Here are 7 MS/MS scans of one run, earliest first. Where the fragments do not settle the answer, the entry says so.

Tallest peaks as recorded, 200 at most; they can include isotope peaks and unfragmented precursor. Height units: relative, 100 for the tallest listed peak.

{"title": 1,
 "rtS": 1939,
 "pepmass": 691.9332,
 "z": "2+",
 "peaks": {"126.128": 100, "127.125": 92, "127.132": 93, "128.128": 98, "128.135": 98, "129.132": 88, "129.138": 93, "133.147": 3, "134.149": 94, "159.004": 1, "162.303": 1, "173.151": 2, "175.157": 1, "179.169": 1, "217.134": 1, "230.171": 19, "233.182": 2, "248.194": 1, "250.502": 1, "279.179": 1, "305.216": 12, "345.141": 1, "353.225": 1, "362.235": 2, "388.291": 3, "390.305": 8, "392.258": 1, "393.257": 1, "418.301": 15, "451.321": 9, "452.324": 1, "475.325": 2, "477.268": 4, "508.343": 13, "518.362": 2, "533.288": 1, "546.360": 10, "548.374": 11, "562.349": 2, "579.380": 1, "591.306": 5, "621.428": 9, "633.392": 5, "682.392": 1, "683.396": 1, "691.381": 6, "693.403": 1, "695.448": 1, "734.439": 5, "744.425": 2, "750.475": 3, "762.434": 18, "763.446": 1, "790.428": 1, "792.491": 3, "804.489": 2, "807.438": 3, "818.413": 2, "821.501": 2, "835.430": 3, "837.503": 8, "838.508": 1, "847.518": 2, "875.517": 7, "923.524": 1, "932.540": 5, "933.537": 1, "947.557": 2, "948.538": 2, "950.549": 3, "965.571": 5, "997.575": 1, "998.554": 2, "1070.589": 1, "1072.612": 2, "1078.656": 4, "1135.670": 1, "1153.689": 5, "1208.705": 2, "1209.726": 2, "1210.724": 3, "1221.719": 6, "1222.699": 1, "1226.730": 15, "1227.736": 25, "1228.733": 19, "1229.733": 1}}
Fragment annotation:
y1+ +K[TMTpro]	451.321
y2+ +G	508.343
y3+ +I	621.428
y4+ +E	750.475
y5+ +S	837.503
y6+ +Q	965.571
b1+ +[TMTpro]-L	418.301
b2+ +Q	546.360
b3+ +S	633.392
b4+ +E	762.434
b5+ +I	875.517
b6+ +G	932.540
y6-H2O+	947.557
y6-NH3+	948.538
b4-H2O+	744.425
a1+	390.305
a2+	518.362
a4+	734.439
internal-QSE	345.141
intact tag	305.216
reporter ion	126.128
reporter ion	127.125
reporter ion	127.132
reporter ion	128.128
reporter ion	128.135
reporter ion	129.132
reporter ion	129.138
reporter ion	133.147
reporter ion	134.149
y1+ isotope	452.324
y5+ isotope	838.508
b6+ isotope	933.537
Top hit: [TMTpro]-LQSEIGK[TMTpro]
Est. probability: 0.99
Alternatives: n/a
PTMs: a TMTpro tag on the N-terminus and a TMTpro tag on K7
Chemical formula: C49[13C]14H109N11[15N]4O18
Backbone bonds with an ion: 6 of 6
Neutral mass: 1381.852 Da

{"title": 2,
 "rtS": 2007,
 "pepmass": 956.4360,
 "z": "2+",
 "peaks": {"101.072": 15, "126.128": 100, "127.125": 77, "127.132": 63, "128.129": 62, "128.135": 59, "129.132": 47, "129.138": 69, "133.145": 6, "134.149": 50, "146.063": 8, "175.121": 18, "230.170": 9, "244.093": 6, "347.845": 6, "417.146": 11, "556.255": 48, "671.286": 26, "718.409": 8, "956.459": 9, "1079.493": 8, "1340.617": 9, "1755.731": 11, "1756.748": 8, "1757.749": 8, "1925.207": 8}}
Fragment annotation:
y1+ +R	175.121
y4+ +MSY	556.255
y5+ +D	671.286
b3+ +[Acetyl]-MQD	417.146
a1+	146.063
internal-QD	244.093
Q immonium	101.072
reporter ion	126.128
reporter ion	127.125
reporter ion	127.132
reporter ion	128.129
reporter ion	128.135
reporter ion	129.132
reporter ion	129.138
reporter ion	133.145
reporter ion	134.149
Top hit: [Acetyl]-MQDYNK[TMTpro]DDMSYR
Est. probability: 0.90
Alternatives: n/a
PTMs: acetylation on the N-terminus and a TMTpro tag on K6
Chemical formula: C74[13C]7H123N19[15N]2O28S2
Backbone bonds with an ion: 4 of 11
Neutral mass: 1910.857 Da

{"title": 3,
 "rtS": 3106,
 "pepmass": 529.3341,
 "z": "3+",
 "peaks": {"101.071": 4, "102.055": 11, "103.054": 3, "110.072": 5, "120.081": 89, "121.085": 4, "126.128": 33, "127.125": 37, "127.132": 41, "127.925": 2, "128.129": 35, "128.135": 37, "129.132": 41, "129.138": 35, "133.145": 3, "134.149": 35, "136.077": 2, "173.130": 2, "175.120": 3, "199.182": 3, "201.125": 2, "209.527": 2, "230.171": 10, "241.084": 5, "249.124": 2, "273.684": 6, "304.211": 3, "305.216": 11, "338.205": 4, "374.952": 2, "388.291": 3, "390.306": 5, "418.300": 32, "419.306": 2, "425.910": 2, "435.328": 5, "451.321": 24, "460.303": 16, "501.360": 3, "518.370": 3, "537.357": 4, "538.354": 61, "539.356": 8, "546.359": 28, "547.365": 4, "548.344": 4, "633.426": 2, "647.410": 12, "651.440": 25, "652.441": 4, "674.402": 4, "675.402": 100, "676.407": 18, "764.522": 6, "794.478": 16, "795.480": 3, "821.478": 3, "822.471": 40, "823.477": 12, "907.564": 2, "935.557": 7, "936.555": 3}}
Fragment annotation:
y1+ +K[TMTpro]	451.321
y2+ +S	538.354
y3+ +L	651.440
y4+ +L	764.522
b1+ +[TMTpro]-L	418.300
b2+ +Q	546.359
b3+ +E	675.402
b4+ +F	822.471
b5+ +L	935.557
y3-H2O+	633.426
a1+	390.306
a3+	647.410
a4+	794.478
a5+	907.564
internal-LS-CO	173.130
internal-LS	201.125
Q immonium	101.071
E immonium	102.055
F immonium	120.081
intact tag	305.216
reporter ion	126.128
reporter ion	127.125
reporter ion	127.132
reporter ion	128.129
reporter ion	128.135
reporter ion	129.132
reporter ion	129.138
reporter ion	133.145
reporter ion	134.149
F immonium isotope	121.085
b1+ isotope	419.306
y2+ isotope	539.356
b2+ isotope	547.365
y3+ isotope	652.441
b3+ isotope	676.407
a4+ isotope	795.480
b4+ isotope	823.477
b5+ isotope	936.555
Top hit: [TMTpro]-LQEFLLSK[TMTpro]
Est. probability: 0.99
Alternatives: n/a
PTMs: a TMTpro tag on the N-terminus and a TMTpro tag on K8
Chemical formula: C62[13C]14H126N12[15N]4O19
Backbone bonds with an ion: 7 of 7
Neutral mass: 1584.980 Da

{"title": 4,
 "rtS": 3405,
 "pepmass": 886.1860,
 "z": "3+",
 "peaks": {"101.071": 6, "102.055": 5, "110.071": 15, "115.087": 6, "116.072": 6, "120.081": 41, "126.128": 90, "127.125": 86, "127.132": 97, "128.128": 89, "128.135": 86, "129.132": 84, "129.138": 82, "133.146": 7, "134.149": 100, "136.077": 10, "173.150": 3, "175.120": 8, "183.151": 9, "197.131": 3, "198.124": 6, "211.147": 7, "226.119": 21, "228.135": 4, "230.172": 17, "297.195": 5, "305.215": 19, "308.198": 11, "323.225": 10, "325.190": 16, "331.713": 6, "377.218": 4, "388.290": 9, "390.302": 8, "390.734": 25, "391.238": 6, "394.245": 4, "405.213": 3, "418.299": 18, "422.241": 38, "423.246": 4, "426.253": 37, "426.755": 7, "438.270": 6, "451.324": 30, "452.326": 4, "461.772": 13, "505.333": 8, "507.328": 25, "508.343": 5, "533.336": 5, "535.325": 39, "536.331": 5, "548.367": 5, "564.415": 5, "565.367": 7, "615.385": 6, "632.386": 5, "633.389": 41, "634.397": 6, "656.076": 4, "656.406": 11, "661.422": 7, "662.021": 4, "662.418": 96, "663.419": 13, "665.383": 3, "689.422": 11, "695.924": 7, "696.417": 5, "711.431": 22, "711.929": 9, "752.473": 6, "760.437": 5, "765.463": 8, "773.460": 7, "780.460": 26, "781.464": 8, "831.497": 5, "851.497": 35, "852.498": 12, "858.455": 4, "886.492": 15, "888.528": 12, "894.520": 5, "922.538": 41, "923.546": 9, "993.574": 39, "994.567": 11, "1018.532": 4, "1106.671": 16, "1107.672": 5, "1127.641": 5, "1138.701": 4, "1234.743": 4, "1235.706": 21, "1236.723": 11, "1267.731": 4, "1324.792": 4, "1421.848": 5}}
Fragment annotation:
y1+ +K[TMTpro]	451.324
y2+ +N	565.367
y3+ +P	662.418
y3++	331.713
y9+	1324.792
y10+ +P	1421.848
y10++	711.431
b1+ +[TMTpro]-L	418.299
b2+ +S	505.333
b3+ +Q	633.389
b4+ +F	780.460
b5+ +A	851.497
b6+ +A	922.538
b7+ +A	993.574
b8+ +L	1106.671
b9+ +E	1235.706
y4-NH3+	773.460
y14-H2O++	894.520
b3-H2O+	615.385
a1+	390.302
internal-PL-CO	183.151
internal-PQ-CO	198.124
internal-PL	211.147
internal-PQ	226.119
internal-LN	228.135
internal-PPL	308.198
internal-PLN	325.190
internal-PPLN	422.241
internal-PPLNL	535.325
Q immonium	101.071
E immonium	102.055
F immonium	120.081
intact tag	305.215
reporter ion	126.128
reporter ion	127.125
reporter ion	127.132
reporter ion	128.128
reporter ion	128.135
reporter ion	129.132
reporter ion	129.138
reporter ion	133.146
reporter ion	134.149
internal-PPLN isotope	423.246
y1+ isotope	452.326
internal-PPLNL isotope	536.331
b3+ isotope	634.397
y3+ isotope	663.419
y10++ isotope	711.929
b4+ isotope	781.464
b5+ isotope	852.498
b6+ isotope	923.546
b8+ isotope	1107.672
Top hit: [TMTpro]-LSQFAAALEPPLNLPQPNK[TMTpro]
Est. probability: 0.99
Alternatives: n/a
PTMs: a TMTpro tag on the N-terminus and a TMTpro tag on K19
Chemical formula: C110[13C]14H200N26[15N]4O33
Backbone bonds with an ion: 13 of 18
Neutral mass: 2655.536 Da

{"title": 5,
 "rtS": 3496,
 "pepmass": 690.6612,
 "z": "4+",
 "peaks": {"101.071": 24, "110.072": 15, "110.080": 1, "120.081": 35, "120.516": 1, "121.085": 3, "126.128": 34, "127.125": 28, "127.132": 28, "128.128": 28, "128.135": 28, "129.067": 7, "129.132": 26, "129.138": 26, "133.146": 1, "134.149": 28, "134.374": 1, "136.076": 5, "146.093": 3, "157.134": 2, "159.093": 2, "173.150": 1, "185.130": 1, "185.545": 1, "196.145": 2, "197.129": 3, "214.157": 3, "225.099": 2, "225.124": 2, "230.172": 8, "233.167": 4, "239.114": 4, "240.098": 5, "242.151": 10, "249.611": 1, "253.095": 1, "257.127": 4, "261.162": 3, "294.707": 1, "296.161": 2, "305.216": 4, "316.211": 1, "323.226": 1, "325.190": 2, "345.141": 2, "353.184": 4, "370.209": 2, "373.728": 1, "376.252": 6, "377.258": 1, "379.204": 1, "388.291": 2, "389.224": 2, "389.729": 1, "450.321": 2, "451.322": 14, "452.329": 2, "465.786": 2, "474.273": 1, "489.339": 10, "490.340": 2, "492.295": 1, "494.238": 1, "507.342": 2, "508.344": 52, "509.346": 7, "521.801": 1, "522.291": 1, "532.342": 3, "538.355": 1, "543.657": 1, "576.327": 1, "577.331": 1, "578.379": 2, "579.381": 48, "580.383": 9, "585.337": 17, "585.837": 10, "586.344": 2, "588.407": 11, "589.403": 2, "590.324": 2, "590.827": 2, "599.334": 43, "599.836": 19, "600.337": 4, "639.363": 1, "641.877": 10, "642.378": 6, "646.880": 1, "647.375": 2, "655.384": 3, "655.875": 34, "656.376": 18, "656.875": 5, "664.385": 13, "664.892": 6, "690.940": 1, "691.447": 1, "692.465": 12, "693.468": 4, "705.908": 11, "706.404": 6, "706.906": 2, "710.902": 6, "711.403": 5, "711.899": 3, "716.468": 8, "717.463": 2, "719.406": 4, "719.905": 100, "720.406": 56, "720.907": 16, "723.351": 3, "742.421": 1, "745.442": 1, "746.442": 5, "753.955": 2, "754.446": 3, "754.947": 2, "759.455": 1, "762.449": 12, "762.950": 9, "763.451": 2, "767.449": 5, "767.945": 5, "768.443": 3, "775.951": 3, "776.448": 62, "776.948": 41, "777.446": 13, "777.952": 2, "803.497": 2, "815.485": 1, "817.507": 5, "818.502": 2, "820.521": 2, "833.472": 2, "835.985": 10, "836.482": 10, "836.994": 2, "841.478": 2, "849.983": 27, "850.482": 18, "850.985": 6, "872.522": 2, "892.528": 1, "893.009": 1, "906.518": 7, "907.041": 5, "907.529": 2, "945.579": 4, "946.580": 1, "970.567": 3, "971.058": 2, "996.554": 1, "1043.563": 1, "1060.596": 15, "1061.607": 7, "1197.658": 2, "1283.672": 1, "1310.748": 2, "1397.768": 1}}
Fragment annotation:
y1+ +K[TMTpro]	451.322
y2+ +G	508.344
y3+ +A	579.381
y4+ +L	692.465
y5+ +Q	820.521
b1+ +[TMTpro]-A	376.252
b2+ +L	489.339
b3+ +V	588.407
b4+ +Q	716.468
b5+ +T	817.507
b6+ +Q	945.579
b7+ +D	1060.596
b8+ +H	1197.658
b8++	599.334
b9+ +L	1310.748
b9++	655.875
b10++ +Q	719.905
b11++ +L	776.448
b12++ +F	849.983
b13++ +L	906.518
y5-NH3+	803.497
b7-NH3+	1043.563
b8-H2O++	590.324
b10-H2O++	710.902
b11-H2O++	767.449
internal-AG	129.067
internal-LA-CO	157.134
internal-LA	185.130
internal-LQ-CO	214.157
internal-DH-CO	225.099
internal-LF-CO	233.167
internal-LQ	242.151
internal-DH	253.095
internal-QQ	257.127
internal-LF	261.162
internal-TQD	345.141
internal-LQQ	370.209
internal-HLQL	492.295
internal-QDHL	494.238
Q immonium	101.071
H immonium	110.072
F immonium	120.081
intact tag	305.216
reporter ion	126.128
reporter ion	127.125
reporter ion	127.132
reporter ion	128.128
reporter ion	128.135
reporter ion	129.132
reporter ion	129.138
reporter ion	133.146
reporter ion	134.149
F immonium isotope	121.085
b1+ isotope	377.258
y1+ isotope	452.329
b2+ isotope	490.340
y2+ isotope	509.346
y3+ isotope	580.383
b8-H2O++ isotope	590.827
b8++ isotope	599.836
b8++ 2nd isotope	600.337
b9++ isotope	656.376
b9++ 2nd isotope	656.875
y4+ isotope	693.468
b10-H2O++ isotope	711.403
b10-H2O++ 2nd isotope	711.899
b10++ isotope	720.406
b10++ 2nd isotope	720.907
b11-H2O++ isotope	767.945
b11-H2O++ 2nd isotope	768.443
b11++ isotope	776.948
b11++ 2nd isotope	777.446
b11++ 3rd isotope	777.952
b12++ isotope	850.482
b12++ 2nd isotope	850.985
b6+ isotope	946.580
b7+ isotope	1061.607
Top hit: [TMTpro]-ALVQTQDHLQLFLQQLAGK[TMTpro]
Est. probability: 0.99
Alternatives: n/a
PTMs: a TMTpro tag on the N-terminus and a TMTpro tag on K19
Chemical formula: C113[13C]14H209N29[15N]4O34
Backbone bonds with an ion: 18 of 18
Neutral mass: 2758.616 Da

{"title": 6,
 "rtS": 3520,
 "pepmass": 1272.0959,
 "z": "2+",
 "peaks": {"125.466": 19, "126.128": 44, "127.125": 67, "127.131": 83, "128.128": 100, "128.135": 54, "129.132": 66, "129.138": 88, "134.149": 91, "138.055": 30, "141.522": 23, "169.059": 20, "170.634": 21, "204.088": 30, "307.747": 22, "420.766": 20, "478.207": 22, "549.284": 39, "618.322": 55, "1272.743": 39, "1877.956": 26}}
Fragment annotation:
y5+	618.322
b2+ +[TMTpro]-ED	549.284
reporter ion	126.128
reporter ion	127.125
reporter ion	127.131
reporter ion	128.128
reporter ion	128.135
reporter ion	129.132
reporter ion	129.138
reporter ion	134.149
Top hit: [TMTpro]-EDFATFDYILC[Carbamidomethyl]MDESNLR
Est. probability: 0.60
Alternatives: n/a
Neutral mass: 2542.177 Da

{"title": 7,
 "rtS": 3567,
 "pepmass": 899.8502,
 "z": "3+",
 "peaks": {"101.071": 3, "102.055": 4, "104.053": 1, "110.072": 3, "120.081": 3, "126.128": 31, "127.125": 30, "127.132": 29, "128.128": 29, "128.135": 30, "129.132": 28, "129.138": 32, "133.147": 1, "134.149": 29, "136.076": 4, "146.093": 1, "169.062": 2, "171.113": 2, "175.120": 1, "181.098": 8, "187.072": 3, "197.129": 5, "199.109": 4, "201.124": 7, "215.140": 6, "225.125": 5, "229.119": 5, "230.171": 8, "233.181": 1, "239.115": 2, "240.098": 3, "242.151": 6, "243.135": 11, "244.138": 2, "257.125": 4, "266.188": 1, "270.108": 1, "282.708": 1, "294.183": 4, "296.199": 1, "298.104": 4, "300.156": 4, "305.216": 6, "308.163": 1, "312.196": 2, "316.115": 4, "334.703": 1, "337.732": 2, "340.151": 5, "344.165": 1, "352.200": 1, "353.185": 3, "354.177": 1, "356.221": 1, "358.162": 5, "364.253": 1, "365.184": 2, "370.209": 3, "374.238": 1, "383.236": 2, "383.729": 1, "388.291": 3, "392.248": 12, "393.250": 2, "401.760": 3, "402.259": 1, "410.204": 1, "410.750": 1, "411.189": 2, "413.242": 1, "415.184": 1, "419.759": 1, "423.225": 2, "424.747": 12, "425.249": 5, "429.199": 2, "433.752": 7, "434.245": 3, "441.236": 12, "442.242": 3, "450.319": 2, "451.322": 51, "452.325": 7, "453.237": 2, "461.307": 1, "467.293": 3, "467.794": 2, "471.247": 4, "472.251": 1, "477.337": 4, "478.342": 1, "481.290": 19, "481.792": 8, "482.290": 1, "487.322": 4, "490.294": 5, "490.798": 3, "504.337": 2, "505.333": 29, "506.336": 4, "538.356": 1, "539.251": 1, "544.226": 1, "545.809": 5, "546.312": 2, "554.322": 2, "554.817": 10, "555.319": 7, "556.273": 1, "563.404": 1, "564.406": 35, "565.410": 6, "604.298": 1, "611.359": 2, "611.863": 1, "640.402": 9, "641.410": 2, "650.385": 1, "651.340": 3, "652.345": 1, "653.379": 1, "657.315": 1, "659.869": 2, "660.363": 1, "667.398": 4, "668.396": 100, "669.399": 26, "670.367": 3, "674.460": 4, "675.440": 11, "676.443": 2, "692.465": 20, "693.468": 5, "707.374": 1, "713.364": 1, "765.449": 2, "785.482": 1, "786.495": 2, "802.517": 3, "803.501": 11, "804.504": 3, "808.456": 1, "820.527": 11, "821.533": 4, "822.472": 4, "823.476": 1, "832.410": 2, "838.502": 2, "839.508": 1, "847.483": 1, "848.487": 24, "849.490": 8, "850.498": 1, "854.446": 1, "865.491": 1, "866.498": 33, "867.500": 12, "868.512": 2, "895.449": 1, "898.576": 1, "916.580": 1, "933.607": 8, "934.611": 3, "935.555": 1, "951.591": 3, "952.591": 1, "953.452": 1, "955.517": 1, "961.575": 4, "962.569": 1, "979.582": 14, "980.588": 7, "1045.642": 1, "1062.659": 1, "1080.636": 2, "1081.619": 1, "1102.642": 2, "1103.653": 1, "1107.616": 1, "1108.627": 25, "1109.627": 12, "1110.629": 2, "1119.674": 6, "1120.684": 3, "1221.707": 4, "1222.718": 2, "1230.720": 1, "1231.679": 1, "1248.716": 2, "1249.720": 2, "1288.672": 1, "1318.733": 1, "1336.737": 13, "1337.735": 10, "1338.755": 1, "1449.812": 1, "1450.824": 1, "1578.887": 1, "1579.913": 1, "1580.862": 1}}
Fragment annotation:
y1+ +K[TMTpro]	451.322
y2+ +L	564.406
y2++	282.708
y3+ +Q	692.465
y4+ +Q	820.527
y5+ +L	933.607
y6+ +E	1062.659
y7+ +G	1119.674
y8+ +E	1248.716
b1+ +[TMTpro]-S	392.248
b2+ +I	505.333
b3+ +Y	668.396
b4+ +P	765.449
b5+ +T	866.498
b6+ +L	979.582
b7+ +E	1108.627
b8+ +I	1221.707
b9+ +D	1336.737
b10+ +I	1449.812
y3-NH3+	675.440
y4-H2O+	802.517
y4-NH3+	803.501
y5-NH3+	916.580
y7-NH3+	1102.642
y8-NH3+	1231.679
b2-H2O+	487.322
b3-H2O+	650.385
b5-H2O+	848.487
b6-H2O+	961.575
b9-H2O+	1318.733
a1+	364.253
a2+	477.337
a3+	640.402
a5+	838.502
a6+	951.591
a7+	1080.636
internal-EG-H2O	169.062
internal-PT-CO	171.113
internal-PT-H2O	181.098
internal-EG	187.072
internal-TL-H2O	197.129
internal-PT	199.109
internal-ID-CO	201.124
internal-TL	215.140
internal-LE-H2O	225.125
internal-ID	229.119
internal-LQ	242.151
internal-LE	243.135
internal-QQ	257.125
internal-PTL-H2O	294.183
internal-EGE-H2O	298.104
internal-IEG	300.156
internal-PTL	312.196
internal-EGE	316.115
internal-EID-H2O	340.151
internal-LEI	356.221
internal-EID	358.162
internal-LQQ	370.209
internal-DIEG	415.184
internal-IEGE	429.199
internal-PTLE	441.236
internal-LEID	471.247
internal-PTLEI	554.322
Q immonium	101.071
E immonium	102.055
Y immonium	136.076
intact tag	305.216
reporter ion	126.128
reporter ion	127.125
reporter ion	127.132
reporter ion	128.128
reporter ion	128.135
reporter ion	129.132
reporter ion	129.138
reporter ion	133.147
reporter ion	134.149
internal-LE isotope	244.138
b1+ isotope	393.250
internal-PTLE isotope	442.242
y1+ isotope	452.325
internal-LEID isotope	472.251
a2+ isotope	478.342
b2+ isotope	506.336
y2+ isotope	565.410
a3+ isotope	641.410
b3+ isotope	669.399
y3-NH3+ isotope	676.443
y3+ isotope	693.468
y4-NH3+ isotope	804.504
y4+ isotope	821.533
a5+ isotope	839.508
b5-H2O+ isotope	849.490
b5-H2O+ 2nd isotope	850.498
b5+ isotope	867.500
y5+ isotope	934.611
a6+ isotope	952.591
b6+ isotope	980.588
y7-NH3+ isotope	1103.653
b7+ isotope	1109.627
b7+ 2nd isotope	1110.629
y7+ isotope	1120.684
b8+ isotope	1222.718
y8+ isotope	1249.720
b9+ isotope	1337.735
b10+ isotope	1450.824
Top hit: [TMTpro]-SIYPTLEIDIEGELQQLK[TMTpro]
Est. probability: 0.99
Alternatives: n/a
PTMs: a TMTpro tag on the N-terminus and a TMTpro tag on K18
Chemical formula: C110[13C]14H203N23[15N]4O38
Backbone bonds with an ion: 17 of 17
Neutral mass: 2696.529 Da

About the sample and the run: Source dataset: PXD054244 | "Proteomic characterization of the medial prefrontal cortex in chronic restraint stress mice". The sample originates from Mus musculus. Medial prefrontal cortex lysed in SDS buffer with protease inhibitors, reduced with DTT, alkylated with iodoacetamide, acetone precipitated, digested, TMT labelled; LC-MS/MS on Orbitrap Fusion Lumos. Enzyme used for proteolysis: trypsin. Measurements were performed with Orbitrap Fusion Lumos as the instrument.